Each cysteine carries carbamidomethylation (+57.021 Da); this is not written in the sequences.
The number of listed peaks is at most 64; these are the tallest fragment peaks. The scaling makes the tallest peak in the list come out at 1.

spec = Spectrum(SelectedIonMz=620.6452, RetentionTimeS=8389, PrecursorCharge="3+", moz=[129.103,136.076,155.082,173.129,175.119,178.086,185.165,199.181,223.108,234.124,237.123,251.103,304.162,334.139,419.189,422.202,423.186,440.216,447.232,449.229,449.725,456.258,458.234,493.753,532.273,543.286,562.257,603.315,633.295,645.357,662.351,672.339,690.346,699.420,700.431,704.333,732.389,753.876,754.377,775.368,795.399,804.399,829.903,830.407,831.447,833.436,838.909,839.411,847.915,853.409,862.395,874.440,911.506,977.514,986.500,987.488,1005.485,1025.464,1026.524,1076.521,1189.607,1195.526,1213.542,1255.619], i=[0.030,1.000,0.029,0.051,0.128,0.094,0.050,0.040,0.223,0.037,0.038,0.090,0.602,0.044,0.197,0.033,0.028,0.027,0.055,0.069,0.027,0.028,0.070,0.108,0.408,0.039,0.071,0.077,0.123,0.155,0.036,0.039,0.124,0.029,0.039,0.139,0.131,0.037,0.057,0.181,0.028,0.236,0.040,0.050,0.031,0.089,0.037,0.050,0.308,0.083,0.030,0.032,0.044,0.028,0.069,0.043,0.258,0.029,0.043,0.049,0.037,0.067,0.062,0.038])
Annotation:
175.12 → y1
447.23 → y4
449.23 → b7-18^2+
458.23 → b7^2+
493.75 → b8^2+
543.29 → b9^2+
562.26 → y5
633.30 → y6
704.33 → y7
775.37 → y8
874.44 → y9
986.50 → b8
First choice: MK(+114.03)TPLTEAVAAADSQGR (tentative)
Observed mass: 1858.914 Da

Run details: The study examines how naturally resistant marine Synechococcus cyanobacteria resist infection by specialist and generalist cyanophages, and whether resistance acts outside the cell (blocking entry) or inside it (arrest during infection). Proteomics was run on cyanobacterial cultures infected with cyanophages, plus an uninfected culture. Proteolytic enzyme: trypsin. Instrument = Q Exactive; fragmentation = HCD.